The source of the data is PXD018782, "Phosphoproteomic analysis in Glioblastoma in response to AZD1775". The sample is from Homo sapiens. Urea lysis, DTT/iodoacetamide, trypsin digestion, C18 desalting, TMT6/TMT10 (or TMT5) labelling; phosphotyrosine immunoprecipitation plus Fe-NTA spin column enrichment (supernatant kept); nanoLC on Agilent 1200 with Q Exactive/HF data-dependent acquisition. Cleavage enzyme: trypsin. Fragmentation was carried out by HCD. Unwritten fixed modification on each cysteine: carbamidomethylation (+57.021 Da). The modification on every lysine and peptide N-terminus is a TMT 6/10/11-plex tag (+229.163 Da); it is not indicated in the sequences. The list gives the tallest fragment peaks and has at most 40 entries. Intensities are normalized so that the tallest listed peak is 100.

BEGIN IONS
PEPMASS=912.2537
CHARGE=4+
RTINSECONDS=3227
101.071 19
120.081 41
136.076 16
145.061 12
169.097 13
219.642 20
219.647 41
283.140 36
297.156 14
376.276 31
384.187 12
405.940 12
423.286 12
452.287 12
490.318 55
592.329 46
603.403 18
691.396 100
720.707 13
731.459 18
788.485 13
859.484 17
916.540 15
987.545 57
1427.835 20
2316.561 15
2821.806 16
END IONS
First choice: FQSVPAQPGQTSPLLQYFGILLDQGQLNK
Assignment confidence: fairly confident
Chemical formula: C162[13C]8H267N39[15N]2O47
Theoretical neutral mass: 3644.9972 Da
Mass error: -3.2 ppm
Matched intensity: 80%
Protein match: Clathrin heavy chain 1 (CLTC, Q00610)
Position in protein: 401-429
Species: Homo sapiens
Order not fixed by the main ion series: F1-S3, P5-A6, P8-F18, G19-D23
Peak identities: imm. Q at 101.07, imm. F at 120.08, imm. Y at 136.08, internal-PA at 169.10, internal-QPG at 283.14, internal-PAQ at 297.16, y1 at 376.28, internal-PGQT at 384.19, internal-PLLQ at 452.29, y2 at 490.32, b3 at 592.33, y3 at 603.40, b4 at 691.40, y4 at 731.46, y5 at 788.49, b6 at 859.48, y6 at 916.54, b7 at 987.55, y11 at 1427.84